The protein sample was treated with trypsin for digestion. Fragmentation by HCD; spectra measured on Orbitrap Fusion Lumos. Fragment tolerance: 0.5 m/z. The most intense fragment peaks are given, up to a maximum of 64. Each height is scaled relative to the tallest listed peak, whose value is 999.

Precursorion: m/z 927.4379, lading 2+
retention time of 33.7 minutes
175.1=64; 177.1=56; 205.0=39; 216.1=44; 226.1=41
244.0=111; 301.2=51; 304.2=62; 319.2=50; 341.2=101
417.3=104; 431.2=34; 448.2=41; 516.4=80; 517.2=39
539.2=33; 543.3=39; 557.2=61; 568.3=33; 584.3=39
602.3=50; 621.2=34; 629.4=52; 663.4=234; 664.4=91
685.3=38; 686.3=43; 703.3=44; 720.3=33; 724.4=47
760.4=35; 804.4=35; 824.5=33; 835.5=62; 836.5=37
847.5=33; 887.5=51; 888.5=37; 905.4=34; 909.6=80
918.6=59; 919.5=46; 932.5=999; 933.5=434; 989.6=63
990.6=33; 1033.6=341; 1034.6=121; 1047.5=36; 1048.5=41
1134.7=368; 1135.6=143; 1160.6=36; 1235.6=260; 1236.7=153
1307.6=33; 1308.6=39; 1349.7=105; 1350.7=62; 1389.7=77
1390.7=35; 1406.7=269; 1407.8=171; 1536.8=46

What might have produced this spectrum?
1. GFNEGNTTTPGDFVIER, confident

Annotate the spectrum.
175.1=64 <y1>; 177.1=56 <a2>; 205.0=39 <b2>; 216.1=44 <?>; 226.1=41 <?>
244.0=111 <?>; 301.2=51 <b3-18>; 304.2=62 <y2>; 319.2=50 <b3>; 341.2=101 <?>
417.3=104 <y3>; 431.2=34 <b4-17>; 448.2=41 <b4>; 516.4=80 <y4>; 517.2=39 <?>
539.2=33 <?>; 543.3=39 <?>; 557.2=61 <?>; 568.3=33 <?>; 584.3=39 <?>
602.3=50 <b6-17>; 621.2=34 <?>; 629.4=52 <?>; 663.4=234 <y5>; 664.4=91 <y5 isotope>
685.3=38 <?>; 686.3=43 <?>; 703.3=44 <b7-17>; 720.3=33 <b7>; 724.4=47 <?>
760.4=35 <y6-18>; 804.4=35 <b8-17>; 824.5=33 <?>; 835.5=62 <y7>; 836.5=37 <y7 isotope>
847.5=33 <?>; 887.5=51 <?>; 888.5=37 <?>; 905.4=34 <b9-17>; 909.6=80 <?>
918.6=59 <parent-18^2>; 919.5=46 <?>; 932.5=999 <y8>; 933.5=434 <y8 isotope>; 989.6=63 <?>
990.6=33 <?>; 1033.6=341 <y9>; 1034.6=121 <y9 isotope>; 1047.5=36 <?>; 1048.5=41 <a11>
1134.7=368 <y10>; 1135.6=143 <y10 isotope>; 1160.6=36 <?>; 1235.6=260 <y11>; 1236.7=153 <y11 isotope>
1307.6=33 <?>; 1308.6=39 <?>; 1349.7=105 <y12>; 1350.7=62 <y12 isotope>; 1389.7=77 <y13-17>
1390.7=35 <y13-17 isotope>; 1406.7=269 <y13>; 1407.8=171 <y13 isotope>; 1536.8=46 <?>